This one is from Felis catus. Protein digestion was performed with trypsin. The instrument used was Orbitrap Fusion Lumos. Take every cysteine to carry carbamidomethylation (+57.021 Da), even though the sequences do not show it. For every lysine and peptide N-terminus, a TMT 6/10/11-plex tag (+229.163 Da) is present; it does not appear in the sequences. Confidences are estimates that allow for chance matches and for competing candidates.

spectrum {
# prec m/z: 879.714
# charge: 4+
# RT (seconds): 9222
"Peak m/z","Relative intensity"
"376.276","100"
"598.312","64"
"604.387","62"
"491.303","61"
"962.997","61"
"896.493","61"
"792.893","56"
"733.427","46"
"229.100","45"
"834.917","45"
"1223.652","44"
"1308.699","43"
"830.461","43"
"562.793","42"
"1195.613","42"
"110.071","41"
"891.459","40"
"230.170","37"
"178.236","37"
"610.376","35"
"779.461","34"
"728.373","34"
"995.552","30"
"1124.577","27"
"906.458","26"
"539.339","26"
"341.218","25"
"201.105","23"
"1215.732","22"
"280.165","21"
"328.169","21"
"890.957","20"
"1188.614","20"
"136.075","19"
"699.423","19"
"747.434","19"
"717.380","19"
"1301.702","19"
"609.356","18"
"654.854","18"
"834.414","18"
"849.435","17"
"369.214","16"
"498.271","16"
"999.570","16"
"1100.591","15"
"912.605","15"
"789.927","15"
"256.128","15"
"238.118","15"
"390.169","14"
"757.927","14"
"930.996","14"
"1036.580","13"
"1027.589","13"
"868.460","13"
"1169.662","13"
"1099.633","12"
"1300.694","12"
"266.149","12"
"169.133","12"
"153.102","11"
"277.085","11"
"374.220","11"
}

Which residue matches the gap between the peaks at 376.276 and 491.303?
The residue matching the gap of 115.027 is aspartate (D), residue mass 115.027.

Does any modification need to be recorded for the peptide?
Yes, this peptide has oxidation on M11.

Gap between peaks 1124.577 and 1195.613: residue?
Gap 71.036: alanine (A), residue mass 71.037.

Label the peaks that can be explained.
y1 +K	376.276
y2 +D	491.303
y3 +L	604.387
y4 +E	733.427
y5 +Y	896.493
y8 +PMV	1223.652
b3 +HLE	609.356
b5 +GL	779.461
b7 2+ +SE	498.271
b8 +E	1124.577
b8 2+	562.793
b9 +A	1195.613
b9 2+	598.312
b10 +I	1308.699
b10 2+	654.854
b11 2+ +M[+15.9949]	728.373
b12 2+ +E	792.893
b13 2+ +L	849.435
b14 2+ +N	906.458
b15 2+ +L	962.997
PM-CO internal	201.105
PM internal	229.100
PTG-H2O internal	238.118
PTG internal	256.128
M[+15.9949]E internal	277.085
PMV internal	328.169
LNL internal	341.218
LPTG internal	369.214
IM[+15.9949]E internal	390.169
imm. H	110.071
imm. Y	136.075
whole tag	230.170

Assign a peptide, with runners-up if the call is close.
HLEGLSEEAIM[+15.9949]ELNLPTGIPMVYELDK
Probability correct: 99%

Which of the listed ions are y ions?
y1, y2, y3, y4, y5 and y8.

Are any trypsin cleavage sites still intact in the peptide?
The peptide contains none.